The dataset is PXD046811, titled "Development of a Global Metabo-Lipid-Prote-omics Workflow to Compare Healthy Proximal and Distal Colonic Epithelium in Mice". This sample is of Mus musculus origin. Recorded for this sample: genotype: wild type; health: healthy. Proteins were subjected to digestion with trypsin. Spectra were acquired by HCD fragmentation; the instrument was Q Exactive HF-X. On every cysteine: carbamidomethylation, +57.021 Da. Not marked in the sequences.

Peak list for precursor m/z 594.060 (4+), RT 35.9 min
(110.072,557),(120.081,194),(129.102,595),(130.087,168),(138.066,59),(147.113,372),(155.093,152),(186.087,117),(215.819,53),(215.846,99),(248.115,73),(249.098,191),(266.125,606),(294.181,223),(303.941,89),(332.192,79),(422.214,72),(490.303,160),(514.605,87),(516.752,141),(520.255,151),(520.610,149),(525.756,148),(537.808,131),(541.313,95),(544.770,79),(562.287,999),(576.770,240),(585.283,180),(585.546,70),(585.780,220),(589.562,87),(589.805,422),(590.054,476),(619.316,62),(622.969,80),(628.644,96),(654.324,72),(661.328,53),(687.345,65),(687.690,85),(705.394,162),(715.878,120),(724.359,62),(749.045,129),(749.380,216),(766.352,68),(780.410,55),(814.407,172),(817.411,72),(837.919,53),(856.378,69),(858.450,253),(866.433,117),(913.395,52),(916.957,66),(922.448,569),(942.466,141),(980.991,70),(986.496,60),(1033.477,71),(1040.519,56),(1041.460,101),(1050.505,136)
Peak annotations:
* 147.11 = y1 +K
* 294.18 = y2 +F
* 490.30 = y4 +PV
* 705.39 = y7 +GSA
* 715.88 = y13 2+
* 780.41 = y14 2+ +E
* 520.61 = y14 3+
* 837.92 = y15 2+ +N[Deamidated]
* 866.43 = y16 2+ +G
* 916.96 = y17 2+ +T
* 980.99 = y19 2+ +GA
* 654.32 = y19 3+
* 687.35 = y20 3+ +V
* 749.05 = y22 3+ +GQ
* 541.31 = b6
* 814.41 = b9 +TGN[Deamidated]
* 942.47 = b19 2+
* 628.64 = b19 3+
* 1040.52 = b21 2+ +PV
* 129.10 = y1-H2O
* 130.09 = y1-NH3
* 516.75 = y10-NH3 2+
* 589.56 = p-H2O 4+
* 589.81 = p-NH3 4+
* 120.08 = imm F
* 590.05 = p-NH3 4+ isotope
* 749.38 = y22 3+ isotope
Top candidate: KGQVGATGN[Deamidated]EKRPESQGSAPVFK
Match probability: 98%
Modified residues: deamidation on N9
Theoretical neutral mass: 2372.2084 Da
Bonds covered: 12 of 22
Protein's organism: Mus musculus
Order not shown by the fragments: G2-Q3, G5-A6, K11-Q16, G17-A19, P20-V21